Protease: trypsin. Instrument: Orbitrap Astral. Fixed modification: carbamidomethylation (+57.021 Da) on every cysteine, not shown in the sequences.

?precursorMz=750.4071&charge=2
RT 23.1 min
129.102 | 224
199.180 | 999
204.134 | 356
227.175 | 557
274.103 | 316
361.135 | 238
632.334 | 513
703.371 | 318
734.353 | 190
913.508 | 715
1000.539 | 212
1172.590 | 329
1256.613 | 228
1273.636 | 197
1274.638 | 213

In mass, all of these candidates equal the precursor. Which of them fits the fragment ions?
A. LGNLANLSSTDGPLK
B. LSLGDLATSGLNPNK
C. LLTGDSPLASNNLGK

Chosen: C (LLTGDSPLASNNLGK).

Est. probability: 99%
Ions assigned: 129.102 [y1-18], 199.180 [a2], 204.134 [y2], 227.175 [b2], 274.103 [TGD internal], 361.135 [TGDS internal], 632.334 [y6], 703.371 [y7], 913.508 [y9], 1000.539 [y10], 1172.590 [y12], 1256.613 [y13-17], 1273.636 [y13], 1274.638 [y13 isotope]